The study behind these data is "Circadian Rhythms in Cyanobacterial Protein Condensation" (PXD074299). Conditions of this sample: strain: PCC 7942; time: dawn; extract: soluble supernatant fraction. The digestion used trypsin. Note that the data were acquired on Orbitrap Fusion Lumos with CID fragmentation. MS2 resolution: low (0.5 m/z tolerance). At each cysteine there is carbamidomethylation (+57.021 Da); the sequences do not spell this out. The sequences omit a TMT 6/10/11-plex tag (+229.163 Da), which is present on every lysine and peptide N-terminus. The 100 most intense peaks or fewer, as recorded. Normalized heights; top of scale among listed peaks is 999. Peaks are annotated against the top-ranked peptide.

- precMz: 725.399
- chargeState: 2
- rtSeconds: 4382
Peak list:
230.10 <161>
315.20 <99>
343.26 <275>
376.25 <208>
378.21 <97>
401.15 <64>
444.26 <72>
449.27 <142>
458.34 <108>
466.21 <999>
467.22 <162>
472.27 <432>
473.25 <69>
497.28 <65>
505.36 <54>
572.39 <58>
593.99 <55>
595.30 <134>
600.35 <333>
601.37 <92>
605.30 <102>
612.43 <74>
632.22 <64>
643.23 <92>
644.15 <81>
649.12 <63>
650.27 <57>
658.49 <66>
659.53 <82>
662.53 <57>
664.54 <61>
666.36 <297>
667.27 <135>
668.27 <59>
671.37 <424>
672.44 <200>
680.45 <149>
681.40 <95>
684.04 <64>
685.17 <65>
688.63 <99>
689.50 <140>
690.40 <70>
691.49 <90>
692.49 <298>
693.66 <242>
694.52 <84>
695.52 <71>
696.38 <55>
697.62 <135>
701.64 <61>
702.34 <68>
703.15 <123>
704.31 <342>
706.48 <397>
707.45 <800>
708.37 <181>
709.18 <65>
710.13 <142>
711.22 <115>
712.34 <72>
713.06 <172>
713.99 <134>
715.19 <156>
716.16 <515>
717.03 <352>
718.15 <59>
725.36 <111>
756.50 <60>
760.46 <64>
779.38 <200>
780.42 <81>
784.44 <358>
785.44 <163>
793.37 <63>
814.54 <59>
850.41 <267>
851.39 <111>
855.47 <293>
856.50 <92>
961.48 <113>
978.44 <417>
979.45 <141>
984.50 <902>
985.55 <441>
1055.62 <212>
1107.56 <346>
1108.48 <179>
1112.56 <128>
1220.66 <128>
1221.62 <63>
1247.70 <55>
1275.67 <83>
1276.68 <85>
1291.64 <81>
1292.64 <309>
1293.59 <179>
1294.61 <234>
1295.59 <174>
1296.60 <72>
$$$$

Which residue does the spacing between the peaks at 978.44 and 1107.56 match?
Measured gap 129.12 versus residue mass 129.04: a match to glutamate (E).

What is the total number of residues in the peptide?
The peptide is 11 residues long.

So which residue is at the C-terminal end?
Arginine [R].

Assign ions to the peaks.
* 466.21 = y4
* 595.30 = y5
* 666.36 = y6
* 779.38 = y7
* 850.41 = y8
* 978.44 = y9
* 1107.56 = y10
* 343.26 = b1
* 472.27 = b2
* 600.35 = b3
* 671.37 = b4
* 784.44 = b5
* 855.47 = b6
* 984.50 = b7
* 1055.62 = b8
* 1112.56 = b9
* 1275.67 = b10
* 961.48 = y9-NH3
* 315.20 = a1
* 444.26 = a2
* 572.39 = a3
* 756.50 = a5
* 1247.70 = a10
* 716.16 = precursor-H2O++
* 467.22 = y4 isotope
* 473.25 = b2 isotope
* 601.37 = b3 isotope
* 667.27 = y6 isotope
* 672.44 = b4 isotope
* 780.42 = y7 isotope
* 785.44 = b5 isotope
* 851.39 = y8 isotope
* 856.50 = b6 isotope
* 979.45 = y9 isotope
* 985.55 = b7 isotope
* 1108.48 = y10 isotope

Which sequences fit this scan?
LEQAIAEAGYR 99%

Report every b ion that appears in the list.
b1, b2, b3, b4, b5, b6, b7, b8, b9 and b10.